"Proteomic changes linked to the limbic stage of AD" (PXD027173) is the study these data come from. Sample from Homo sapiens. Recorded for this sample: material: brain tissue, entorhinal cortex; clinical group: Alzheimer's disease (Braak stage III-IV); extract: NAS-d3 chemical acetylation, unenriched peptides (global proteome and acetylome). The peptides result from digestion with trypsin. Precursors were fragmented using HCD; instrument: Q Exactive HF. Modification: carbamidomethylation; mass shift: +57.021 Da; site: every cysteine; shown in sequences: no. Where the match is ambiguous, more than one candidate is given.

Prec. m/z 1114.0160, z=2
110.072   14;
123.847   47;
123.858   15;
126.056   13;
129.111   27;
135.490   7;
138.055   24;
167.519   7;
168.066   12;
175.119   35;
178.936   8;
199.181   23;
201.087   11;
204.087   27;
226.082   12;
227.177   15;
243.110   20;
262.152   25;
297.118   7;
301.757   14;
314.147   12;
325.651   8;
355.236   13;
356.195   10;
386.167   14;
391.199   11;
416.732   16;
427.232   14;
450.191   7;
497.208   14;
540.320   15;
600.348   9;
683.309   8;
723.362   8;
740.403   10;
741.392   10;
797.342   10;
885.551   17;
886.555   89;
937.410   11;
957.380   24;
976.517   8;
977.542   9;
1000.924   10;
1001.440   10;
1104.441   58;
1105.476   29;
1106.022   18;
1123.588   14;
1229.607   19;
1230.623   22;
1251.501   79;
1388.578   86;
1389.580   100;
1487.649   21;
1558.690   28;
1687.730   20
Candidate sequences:
- IIQNAEAVHFFCNYEESR [almost certain, 99%]
Error: +0.5 ppm
Bonds covered: 14 of 17
Species: Homo sapiens
Measured neutral mass: 2226.017 Da
Peaks accounted for:
- imm(H), 110.072
- y1, 175.119
- a2, 199.181
- internal-AE, 201.087
- b2, 227.177
- internal-QN, 243.110
- y2, 262.152
- internal-QNA, 314.147
- b3, 355.236
- internal-IQN, 356.195
- internal-NAEA, 386.167
- y3, 391.199
- internal-IQNA, 427.232
- b5, 540.320
- y5, 683.309
- b7-17, 723.362
- b7, 740.403
- y6, 797.342
- y7, 957.380
- b9, 976.517
- y16(2+), 1000.924
- y8, 1104.441
- b10, 1123.588
- y9, 1251.501
- y10, 1388.578
- y10 isotope, 1389.580
- y11, 1487.649
- y12, 1558.690
- y13, 1687.730